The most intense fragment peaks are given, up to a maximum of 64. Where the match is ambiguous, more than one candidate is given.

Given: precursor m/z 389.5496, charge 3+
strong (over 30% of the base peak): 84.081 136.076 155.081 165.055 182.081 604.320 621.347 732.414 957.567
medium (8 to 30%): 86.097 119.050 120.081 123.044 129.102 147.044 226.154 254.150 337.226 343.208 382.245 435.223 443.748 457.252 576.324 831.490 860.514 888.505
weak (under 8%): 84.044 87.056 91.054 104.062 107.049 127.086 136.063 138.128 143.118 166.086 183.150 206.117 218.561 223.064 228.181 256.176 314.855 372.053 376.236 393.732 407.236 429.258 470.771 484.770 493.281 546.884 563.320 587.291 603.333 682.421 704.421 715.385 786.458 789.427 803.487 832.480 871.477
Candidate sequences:
  RVSNFKPGVY: 99%
Matched intensity: 51%; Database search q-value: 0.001; Order not fixed by the main ion series: R1-V2, P7-G8
Peak annotations: 84.08 (imm. K-17), 87.06 (imm. N), 120.08 (b2-17(2+)), 136.08 (imm. Y), 182.08 (y1), 228.18 (a2), 254.15 (int. PGV), 256.18 (b2), 343.21 (b3), 382.25 (int. KPGV), 429.26 (a4), 435.22 (y4), 443.75 (b8(2+)), 457.25 (b4), 484.77 (b9-17(2+)), 493.28 (b9(2+)), 563.32 (y5), 576.32 (a5), 587.29 (b5-17), 604.32 (b5), 704.42 (a6), 715.39 (b6-17), 732.41 (b6)

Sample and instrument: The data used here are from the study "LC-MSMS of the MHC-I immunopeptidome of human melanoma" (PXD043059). Sample organism: Homo sapiens. Sample details: extract: MHC class I immunoprecipitated peptides. Peptides analyzed as is, no protease digest. MS instrument: orbitrap.